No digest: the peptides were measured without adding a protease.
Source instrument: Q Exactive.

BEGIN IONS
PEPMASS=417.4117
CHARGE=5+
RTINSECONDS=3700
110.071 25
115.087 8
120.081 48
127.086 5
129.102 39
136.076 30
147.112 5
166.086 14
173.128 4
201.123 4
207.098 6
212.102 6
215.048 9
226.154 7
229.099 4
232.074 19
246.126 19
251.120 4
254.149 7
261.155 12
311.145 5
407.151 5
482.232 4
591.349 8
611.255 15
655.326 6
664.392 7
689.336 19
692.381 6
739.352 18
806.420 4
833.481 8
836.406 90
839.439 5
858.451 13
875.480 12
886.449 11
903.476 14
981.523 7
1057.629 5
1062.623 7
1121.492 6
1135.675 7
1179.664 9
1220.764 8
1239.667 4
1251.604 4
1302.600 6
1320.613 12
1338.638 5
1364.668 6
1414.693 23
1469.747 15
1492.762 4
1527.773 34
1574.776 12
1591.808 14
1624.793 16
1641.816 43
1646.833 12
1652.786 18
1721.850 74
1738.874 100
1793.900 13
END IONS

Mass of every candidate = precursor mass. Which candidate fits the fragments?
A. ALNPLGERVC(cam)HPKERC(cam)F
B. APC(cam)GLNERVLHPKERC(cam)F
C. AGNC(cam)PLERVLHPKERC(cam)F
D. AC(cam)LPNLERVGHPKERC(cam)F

The answer is D. b and y ions that find a matching peak: 4 for A, 4 for B, 4 for C and 9 for D.

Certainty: 99%
What each peak is: y1 at 166.086, y4 at 611.255, y5 at 739.352, y6 at 836.406, y11 at 1414.693, y12 at 1527.773, y13 at 1641.816, y14 at 1738.874, b2 at 232.074, y13-NH3 at 1624.793, y14-NH3 at 1721.850, int(PN) at 212.102, int(PK) at 226.154, H immonium at 110.071, F immonium at 120.081